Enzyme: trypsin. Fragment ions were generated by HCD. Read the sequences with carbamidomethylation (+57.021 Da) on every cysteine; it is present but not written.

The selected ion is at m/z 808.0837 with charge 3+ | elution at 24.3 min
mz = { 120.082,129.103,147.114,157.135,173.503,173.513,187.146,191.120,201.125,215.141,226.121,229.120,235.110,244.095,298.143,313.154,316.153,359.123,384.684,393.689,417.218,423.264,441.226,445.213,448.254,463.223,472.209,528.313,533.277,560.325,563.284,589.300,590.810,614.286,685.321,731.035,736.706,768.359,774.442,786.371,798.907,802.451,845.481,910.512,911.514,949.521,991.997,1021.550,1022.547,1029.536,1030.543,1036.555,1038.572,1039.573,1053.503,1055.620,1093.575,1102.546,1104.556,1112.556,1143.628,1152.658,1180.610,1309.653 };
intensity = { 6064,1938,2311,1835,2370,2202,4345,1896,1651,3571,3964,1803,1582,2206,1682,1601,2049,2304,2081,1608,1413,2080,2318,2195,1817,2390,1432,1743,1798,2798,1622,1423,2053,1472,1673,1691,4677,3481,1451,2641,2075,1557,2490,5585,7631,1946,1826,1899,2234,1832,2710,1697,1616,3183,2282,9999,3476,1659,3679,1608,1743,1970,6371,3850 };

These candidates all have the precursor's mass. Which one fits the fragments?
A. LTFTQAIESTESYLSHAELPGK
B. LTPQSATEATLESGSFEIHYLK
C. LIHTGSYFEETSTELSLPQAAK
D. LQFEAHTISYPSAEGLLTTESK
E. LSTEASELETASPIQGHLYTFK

Answer B: LTPQSATEATLESGSFEIHYLK. Series b and y, matched ions: 3 for A, 13 for B, 1 for C, 2 for D and 2 for E.

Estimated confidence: 99%
Labelled peaks: 120.082 (imm. F), 129.103 (y_1-H2O), 147.114 (y_1), 187.146 (a_2), 215.141 (b_2), 313.154 (int. PQS), 423.264 (y_3), 560.325 (y_4), 590.810 (y_10++), 614.286 (int. PQSATE), 736.706 (y_20+++), 802.451 (y_6), 949.521 (y_7), 991.997 (y_18++), 1036.555 (y_8), 1093.575 (y_9), 1104.556 (y_20++), 1180.610 (y_10), 1309.653 (y_11)